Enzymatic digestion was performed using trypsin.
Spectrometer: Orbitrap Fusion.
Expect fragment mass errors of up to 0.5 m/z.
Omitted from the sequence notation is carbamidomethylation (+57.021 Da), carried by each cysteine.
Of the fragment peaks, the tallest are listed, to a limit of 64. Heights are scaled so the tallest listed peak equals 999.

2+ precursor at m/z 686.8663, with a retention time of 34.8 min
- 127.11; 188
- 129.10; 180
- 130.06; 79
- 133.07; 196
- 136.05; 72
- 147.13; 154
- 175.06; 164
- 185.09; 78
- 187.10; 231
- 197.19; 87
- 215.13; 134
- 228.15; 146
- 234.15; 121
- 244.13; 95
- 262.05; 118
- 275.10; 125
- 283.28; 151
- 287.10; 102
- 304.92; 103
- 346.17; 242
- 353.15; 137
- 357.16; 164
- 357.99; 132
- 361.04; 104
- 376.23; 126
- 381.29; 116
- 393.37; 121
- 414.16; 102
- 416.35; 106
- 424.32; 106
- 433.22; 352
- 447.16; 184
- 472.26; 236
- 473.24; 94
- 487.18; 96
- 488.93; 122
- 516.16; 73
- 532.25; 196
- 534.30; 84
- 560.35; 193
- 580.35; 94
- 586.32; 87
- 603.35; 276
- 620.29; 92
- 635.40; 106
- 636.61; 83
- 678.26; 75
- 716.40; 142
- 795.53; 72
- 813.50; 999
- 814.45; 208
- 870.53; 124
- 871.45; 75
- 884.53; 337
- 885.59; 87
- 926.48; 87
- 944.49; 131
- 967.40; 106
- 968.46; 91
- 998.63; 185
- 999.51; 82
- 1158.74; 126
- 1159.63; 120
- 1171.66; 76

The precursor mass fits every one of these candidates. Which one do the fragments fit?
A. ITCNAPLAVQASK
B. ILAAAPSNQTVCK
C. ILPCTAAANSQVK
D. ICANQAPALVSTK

Answer: A

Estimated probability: 0.99
Peak labels: y1-H2O 129.10 | y1 147.13 | a2 187.10 | b2-H2O 197.19 | b2 215.13 | y2 234.15 | b3-H2O 357.16 | y4 433.22 | b4-NH3 472.26 | b4-NH3+i 473.24 | y5 or a5 532.25 | b5 560.35 | y6-NH3 586.32 | y6 603.35 | y7 716.40 | y8-H2O 795.53 | y8 813.50 | y8+i 814.45 | y9 884.53 | y9+i 885.59 | y10 998.63 | y10+i 999.51 | y11 1158.74